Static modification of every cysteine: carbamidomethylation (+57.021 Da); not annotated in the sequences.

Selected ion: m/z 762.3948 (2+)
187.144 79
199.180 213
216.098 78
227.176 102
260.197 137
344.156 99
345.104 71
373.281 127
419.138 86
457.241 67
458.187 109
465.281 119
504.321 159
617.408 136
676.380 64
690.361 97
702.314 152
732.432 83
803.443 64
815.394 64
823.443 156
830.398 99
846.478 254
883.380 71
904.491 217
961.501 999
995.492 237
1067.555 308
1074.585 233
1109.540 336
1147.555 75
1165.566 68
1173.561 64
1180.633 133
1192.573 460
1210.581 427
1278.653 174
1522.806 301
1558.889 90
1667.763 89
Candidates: {"SGAQLYTILELCR": "99%"}
Modified residues: only the fixed ones
Molecular formula: C66H110N18O21S
Monoisotopic mass: 1522.7814 Da
Mass error: -4.1 ppm
Cleavages seen: 6 of 12
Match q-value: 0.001
From protein: Phragmoplastin DRP1C (DRP1C, Q8LF21)
Position in protein: 329-341
Species: Arabidopsis thaliana
Neutral mass: 1522.775 Da
Termini: one end was not made by the enzyme
Order not shown by the fragments: S1-A3, L9-R13
Interpreted peaks: b(3) = 216.098, b(4) = 344.156, b(5) = 457.241, y(5) = 690.361, y(6) = 803.443, y(7) = 904.491, y(8) = 1067.555, y(9) = 1180.633

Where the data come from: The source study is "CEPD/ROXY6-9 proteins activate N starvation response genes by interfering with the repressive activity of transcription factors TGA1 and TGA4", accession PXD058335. The sample was sourced from Arabidopsis thaliana. The sample: strain: Col-0; material: root; treatment: biotin 150 µM, 1 h; extract: streptavidin pull-down of biotinylated proteins. The sample was digested using trypsin. Instrument | Q Exactive HF. These are deconvoluted peaks, so an ion of higher charge, the precursor included, can appear at its 1+ m/z.